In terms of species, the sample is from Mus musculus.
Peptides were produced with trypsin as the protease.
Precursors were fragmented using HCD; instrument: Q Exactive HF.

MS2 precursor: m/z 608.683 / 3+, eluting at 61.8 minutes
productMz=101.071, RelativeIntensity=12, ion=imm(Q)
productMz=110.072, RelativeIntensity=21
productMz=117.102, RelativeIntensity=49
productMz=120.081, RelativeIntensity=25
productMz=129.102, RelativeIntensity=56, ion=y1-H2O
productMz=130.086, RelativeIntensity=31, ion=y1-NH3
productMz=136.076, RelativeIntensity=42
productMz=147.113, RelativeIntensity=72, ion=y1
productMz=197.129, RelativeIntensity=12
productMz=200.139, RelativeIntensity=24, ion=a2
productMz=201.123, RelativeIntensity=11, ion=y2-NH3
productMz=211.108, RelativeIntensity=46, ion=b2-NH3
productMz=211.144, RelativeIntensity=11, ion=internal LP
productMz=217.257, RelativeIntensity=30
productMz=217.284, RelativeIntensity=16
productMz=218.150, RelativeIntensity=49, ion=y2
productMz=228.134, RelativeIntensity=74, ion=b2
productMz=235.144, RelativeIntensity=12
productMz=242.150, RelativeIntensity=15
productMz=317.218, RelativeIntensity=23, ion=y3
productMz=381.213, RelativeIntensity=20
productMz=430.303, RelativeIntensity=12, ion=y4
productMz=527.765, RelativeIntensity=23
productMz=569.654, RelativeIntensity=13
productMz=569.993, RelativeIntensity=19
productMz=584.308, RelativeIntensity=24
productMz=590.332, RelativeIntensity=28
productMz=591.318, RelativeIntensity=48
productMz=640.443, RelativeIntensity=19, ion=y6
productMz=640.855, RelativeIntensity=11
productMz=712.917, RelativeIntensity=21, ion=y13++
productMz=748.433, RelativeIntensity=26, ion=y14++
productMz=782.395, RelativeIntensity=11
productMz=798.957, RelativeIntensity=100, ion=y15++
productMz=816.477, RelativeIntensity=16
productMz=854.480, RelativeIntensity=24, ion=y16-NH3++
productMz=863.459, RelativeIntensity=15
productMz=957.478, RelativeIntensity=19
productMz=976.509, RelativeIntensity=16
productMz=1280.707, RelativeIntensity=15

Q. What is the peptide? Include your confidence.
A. VQTASGQRQDLPILVAK
Confidence: 0.99

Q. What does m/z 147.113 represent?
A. m/z 147.113 corresponds to y1, i.e. the last residue (K), charge 1+.

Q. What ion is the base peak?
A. m/z 798.957 is labelled y15++, which refers to the last 15 residues (TASGQRQDLPILVAK), charge 2+.

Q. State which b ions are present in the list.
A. b2.

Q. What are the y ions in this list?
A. y1, y2, y3, y4, y6, y13, y14 and y15.